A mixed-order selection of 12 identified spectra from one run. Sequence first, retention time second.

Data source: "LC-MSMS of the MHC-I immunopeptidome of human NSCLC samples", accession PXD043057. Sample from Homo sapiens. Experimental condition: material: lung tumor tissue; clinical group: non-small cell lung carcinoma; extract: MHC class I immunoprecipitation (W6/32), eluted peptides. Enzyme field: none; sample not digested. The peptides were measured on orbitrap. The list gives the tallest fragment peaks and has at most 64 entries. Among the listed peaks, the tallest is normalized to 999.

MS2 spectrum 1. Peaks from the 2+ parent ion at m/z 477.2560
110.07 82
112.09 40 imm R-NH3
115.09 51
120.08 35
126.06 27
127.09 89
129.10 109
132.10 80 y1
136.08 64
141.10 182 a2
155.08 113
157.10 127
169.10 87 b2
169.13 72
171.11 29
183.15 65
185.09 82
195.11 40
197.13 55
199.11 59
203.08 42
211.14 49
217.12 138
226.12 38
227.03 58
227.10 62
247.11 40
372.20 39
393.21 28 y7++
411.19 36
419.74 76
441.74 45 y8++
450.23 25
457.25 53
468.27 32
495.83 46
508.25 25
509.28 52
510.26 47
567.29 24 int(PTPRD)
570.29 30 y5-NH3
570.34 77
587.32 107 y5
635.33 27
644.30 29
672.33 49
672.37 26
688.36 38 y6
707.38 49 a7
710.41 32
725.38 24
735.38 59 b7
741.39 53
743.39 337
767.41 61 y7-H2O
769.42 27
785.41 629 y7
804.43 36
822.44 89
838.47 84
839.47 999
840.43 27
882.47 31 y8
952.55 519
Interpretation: APPTPRDSL
Conf.: 99%
Recorded at 29.4 min

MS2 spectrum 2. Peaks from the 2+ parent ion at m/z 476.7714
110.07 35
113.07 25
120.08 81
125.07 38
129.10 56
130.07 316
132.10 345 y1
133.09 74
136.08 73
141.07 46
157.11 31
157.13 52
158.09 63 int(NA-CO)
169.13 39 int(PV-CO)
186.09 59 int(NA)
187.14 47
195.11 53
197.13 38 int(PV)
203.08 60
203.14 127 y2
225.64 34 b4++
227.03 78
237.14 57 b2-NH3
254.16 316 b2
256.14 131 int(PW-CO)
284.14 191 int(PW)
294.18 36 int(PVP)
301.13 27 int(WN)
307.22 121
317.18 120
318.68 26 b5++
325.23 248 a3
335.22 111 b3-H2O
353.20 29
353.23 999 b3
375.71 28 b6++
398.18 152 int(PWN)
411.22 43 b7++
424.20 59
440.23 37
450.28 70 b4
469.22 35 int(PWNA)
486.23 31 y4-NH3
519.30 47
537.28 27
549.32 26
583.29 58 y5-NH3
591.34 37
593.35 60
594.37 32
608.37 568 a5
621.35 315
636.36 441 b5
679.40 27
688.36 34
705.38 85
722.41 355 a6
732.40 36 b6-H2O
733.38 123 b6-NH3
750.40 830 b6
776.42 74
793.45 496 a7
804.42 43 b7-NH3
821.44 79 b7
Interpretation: RPVPWNAL
Conf.: 99%
Recorded at 56.4 min

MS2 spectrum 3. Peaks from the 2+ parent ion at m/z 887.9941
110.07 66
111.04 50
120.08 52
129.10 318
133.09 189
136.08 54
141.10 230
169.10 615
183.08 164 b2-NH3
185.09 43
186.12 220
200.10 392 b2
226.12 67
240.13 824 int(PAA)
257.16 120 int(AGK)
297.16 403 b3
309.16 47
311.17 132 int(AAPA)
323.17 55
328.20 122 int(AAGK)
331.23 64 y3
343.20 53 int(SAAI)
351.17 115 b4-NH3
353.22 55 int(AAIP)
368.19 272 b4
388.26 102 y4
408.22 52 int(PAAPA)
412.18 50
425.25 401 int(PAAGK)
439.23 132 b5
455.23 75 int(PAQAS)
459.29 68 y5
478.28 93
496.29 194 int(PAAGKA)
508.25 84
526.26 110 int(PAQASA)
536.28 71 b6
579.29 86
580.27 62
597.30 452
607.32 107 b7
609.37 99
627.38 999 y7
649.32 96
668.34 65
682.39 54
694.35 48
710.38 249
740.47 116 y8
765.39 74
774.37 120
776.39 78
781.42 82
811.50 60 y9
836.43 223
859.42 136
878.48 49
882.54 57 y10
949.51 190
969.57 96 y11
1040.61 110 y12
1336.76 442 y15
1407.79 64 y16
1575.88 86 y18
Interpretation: AQPAAPAQASAAIPAAGKAL
Conf.: 99%
Recorded at 44.8 min

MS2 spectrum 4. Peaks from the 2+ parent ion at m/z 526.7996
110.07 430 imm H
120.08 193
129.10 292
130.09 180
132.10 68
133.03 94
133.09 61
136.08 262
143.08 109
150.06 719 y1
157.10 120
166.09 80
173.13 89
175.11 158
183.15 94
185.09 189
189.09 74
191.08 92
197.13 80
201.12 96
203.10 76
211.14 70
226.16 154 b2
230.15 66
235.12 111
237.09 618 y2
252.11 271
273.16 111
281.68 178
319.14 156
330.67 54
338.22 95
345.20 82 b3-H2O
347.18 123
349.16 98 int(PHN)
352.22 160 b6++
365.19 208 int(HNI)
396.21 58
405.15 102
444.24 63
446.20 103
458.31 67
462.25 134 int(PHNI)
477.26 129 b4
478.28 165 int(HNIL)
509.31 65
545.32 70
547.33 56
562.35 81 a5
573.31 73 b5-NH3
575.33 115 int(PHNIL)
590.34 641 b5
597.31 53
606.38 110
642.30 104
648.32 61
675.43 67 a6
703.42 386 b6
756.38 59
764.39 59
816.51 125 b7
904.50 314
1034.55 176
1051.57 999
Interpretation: KPHNILISM
Conf.: 99%
Recorded at 50.6 min

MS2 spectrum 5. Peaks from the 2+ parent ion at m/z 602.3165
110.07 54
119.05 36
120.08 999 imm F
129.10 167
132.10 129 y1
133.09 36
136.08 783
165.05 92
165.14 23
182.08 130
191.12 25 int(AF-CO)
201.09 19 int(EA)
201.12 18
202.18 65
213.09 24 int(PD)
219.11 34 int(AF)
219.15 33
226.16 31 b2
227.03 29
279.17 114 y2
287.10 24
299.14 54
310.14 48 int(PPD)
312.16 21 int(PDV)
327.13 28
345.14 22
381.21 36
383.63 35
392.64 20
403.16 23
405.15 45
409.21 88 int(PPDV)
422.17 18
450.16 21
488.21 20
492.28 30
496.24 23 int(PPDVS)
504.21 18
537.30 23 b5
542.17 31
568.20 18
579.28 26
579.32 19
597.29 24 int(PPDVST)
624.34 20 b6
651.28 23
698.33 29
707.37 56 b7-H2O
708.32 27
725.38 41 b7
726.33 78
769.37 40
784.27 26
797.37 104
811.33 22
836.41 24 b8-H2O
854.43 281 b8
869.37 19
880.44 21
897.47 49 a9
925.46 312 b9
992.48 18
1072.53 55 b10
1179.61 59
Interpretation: KPPDVSTEAFL
Conf.: 99%
Recorded at 55.4 min

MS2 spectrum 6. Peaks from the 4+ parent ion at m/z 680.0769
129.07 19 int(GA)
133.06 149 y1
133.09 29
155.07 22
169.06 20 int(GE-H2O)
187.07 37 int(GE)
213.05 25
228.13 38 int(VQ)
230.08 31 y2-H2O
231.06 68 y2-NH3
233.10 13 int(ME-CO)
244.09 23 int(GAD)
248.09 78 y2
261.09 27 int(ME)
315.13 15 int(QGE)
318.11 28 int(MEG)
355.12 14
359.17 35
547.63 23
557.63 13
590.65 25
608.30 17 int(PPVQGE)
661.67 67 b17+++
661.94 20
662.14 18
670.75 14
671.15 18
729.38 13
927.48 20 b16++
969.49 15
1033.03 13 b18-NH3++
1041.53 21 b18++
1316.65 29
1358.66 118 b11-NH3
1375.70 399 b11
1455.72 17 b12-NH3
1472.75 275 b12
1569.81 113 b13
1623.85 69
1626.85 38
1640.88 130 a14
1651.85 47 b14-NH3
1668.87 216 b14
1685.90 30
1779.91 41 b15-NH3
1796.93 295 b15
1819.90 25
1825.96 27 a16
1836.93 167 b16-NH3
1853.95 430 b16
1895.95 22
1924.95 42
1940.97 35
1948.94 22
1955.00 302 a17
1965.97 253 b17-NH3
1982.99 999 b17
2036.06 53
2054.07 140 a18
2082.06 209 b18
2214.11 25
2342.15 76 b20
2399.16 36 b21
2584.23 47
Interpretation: RPYGRRPQYSNPPVQGEVMEGADN
Conf.: 99%
Recorded at 32.5 min

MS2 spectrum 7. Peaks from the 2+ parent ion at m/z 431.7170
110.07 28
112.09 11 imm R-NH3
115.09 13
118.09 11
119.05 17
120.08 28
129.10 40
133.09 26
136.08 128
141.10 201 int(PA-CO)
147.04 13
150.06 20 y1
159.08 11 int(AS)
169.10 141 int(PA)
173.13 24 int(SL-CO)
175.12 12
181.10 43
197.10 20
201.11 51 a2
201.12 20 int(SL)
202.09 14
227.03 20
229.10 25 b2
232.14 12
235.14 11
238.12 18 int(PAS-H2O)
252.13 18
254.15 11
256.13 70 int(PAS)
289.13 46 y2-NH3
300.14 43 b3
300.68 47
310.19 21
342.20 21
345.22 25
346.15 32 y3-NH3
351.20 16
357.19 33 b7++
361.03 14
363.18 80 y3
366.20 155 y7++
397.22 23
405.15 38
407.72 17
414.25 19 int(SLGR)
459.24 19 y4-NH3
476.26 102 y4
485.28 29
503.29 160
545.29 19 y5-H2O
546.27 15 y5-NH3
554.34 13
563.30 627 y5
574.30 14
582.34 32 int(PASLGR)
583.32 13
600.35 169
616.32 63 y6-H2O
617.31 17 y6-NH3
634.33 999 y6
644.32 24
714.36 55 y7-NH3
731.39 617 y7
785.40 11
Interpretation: MPASLGRM
Conf.: 99%
Recorded at 40.6 min

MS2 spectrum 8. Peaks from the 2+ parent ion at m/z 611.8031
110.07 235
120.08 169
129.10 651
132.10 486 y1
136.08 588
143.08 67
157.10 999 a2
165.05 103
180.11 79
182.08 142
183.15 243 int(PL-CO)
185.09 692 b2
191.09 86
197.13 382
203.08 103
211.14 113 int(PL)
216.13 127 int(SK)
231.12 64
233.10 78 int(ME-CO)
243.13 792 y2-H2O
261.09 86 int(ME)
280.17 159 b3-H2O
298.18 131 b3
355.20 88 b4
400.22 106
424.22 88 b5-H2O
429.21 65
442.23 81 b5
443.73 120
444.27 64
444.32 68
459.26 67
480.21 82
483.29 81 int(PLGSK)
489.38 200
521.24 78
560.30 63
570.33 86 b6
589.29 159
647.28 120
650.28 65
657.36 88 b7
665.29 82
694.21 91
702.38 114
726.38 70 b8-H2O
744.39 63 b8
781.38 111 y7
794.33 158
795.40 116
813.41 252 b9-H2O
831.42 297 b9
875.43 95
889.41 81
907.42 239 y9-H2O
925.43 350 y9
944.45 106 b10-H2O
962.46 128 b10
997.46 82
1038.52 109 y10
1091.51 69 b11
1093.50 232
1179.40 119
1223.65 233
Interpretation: SPLGSKSSSMEL
Conf.: 99%
Recorded at 44.0 min

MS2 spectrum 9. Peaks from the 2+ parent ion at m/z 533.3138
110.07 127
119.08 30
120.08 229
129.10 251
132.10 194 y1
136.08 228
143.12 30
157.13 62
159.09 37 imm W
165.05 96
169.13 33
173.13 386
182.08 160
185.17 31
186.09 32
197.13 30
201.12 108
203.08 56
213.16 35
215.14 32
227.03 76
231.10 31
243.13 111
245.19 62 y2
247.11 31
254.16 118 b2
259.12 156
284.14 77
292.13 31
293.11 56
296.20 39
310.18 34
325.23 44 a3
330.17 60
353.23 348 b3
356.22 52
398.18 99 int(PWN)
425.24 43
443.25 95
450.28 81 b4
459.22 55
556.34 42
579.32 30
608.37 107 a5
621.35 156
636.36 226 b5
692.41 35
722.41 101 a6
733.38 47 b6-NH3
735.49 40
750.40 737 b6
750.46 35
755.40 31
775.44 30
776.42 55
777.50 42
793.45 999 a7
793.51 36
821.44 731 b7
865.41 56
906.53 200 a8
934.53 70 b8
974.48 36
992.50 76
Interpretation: RPVPWNALL
Conf.: 99%
Recorded at 71.5 min

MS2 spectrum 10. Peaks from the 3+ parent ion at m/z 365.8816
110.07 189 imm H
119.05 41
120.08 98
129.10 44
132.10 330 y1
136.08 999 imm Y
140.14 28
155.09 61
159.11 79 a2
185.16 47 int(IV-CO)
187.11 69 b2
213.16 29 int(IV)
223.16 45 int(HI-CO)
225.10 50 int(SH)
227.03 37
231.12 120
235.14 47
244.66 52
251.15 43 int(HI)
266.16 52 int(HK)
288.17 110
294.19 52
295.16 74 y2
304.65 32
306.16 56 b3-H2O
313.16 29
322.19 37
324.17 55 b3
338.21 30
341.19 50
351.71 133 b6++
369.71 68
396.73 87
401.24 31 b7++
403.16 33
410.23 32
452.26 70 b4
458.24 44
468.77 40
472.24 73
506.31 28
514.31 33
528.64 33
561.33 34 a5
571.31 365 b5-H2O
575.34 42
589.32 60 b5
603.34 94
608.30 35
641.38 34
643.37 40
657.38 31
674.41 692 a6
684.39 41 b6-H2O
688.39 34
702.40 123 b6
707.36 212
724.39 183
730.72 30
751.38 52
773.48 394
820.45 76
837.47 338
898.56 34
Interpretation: VSHKHIVYL
Conf.: 99%
Recorded at 35.2 min

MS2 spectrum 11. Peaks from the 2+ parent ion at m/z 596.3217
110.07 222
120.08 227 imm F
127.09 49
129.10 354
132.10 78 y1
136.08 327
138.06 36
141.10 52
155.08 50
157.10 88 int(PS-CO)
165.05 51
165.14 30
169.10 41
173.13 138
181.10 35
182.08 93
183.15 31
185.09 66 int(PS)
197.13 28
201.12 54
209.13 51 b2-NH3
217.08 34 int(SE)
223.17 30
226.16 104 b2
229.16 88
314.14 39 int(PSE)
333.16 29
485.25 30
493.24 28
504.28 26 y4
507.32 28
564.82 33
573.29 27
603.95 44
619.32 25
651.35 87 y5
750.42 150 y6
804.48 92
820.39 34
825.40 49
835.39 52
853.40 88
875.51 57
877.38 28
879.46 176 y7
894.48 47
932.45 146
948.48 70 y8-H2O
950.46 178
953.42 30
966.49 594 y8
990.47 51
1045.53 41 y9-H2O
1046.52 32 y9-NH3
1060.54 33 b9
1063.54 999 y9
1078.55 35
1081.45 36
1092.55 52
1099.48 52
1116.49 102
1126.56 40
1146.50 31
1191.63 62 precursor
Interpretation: KPSEVFRTDL
Conf.: 99%
Recorded at 44.1 min

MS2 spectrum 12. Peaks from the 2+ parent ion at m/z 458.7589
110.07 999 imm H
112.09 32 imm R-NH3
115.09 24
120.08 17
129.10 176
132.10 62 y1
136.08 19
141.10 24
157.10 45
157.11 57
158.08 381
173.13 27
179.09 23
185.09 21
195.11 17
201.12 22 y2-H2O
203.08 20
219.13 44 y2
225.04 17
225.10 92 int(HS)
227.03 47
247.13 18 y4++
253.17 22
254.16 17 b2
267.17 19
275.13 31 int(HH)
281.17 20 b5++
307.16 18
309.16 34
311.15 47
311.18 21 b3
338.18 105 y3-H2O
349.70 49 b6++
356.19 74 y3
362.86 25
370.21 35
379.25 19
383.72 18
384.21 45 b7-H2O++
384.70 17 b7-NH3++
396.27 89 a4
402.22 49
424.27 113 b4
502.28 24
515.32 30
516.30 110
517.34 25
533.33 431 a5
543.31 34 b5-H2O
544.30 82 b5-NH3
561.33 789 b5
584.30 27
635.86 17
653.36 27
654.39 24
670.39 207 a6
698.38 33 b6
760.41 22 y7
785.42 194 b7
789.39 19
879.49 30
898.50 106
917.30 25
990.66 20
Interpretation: RPGIHHSL
Conf.: 99%
Recorded at 17.9 min